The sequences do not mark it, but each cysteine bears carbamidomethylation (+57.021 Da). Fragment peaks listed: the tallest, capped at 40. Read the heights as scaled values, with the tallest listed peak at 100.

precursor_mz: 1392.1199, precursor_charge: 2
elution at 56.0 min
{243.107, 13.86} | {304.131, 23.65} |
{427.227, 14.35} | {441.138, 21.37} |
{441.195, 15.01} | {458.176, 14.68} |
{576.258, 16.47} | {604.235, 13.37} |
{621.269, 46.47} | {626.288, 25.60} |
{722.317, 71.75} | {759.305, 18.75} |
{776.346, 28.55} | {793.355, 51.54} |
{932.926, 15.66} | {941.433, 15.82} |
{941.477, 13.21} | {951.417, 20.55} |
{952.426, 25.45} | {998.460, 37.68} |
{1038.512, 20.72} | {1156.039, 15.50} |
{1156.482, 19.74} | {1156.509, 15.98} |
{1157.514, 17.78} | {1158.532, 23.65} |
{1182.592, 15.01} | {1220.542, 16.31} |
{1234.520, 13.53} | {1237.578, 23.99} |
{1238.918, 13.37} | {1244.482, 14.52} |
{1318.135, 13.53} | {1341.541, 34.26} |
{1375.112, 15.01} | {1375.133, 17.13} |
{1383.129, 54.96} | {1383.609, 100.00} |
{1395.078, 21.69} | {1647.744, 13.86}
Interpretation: TNNQYTAGTANTGWFGTGTTNTDAYR (90%)
Calculated monoisotopic mass: 2782.2219 Da
Error: +1.2 ppm
Explained intensity: 48%
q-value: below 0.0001
Residues the ladder does not order: T1-Y5, G8-T9, A10-N11, T12-F15, G16-T17, T19-R26
Peak assignments: 604.235 = b(5)-NH3 | 621.269 = b(5) | 722.317 = b(6) | 793.355 = b(7) | 941.433 = y(8) | 951.417 = b(9) | 998.460 = y(9) | 1156.509 = y(11) | 1157.514 = y(11) M+1 | 1220.542 = b(12)-NH3 | 1383.129 = precursor-H2O++ | 1383.609 = precursor-NH3++ | 1647.744 = y(15)

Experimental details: The sample was sourced from Adineta vaga. Proteolysis: trypsin. Instrument | timsTOF Pro.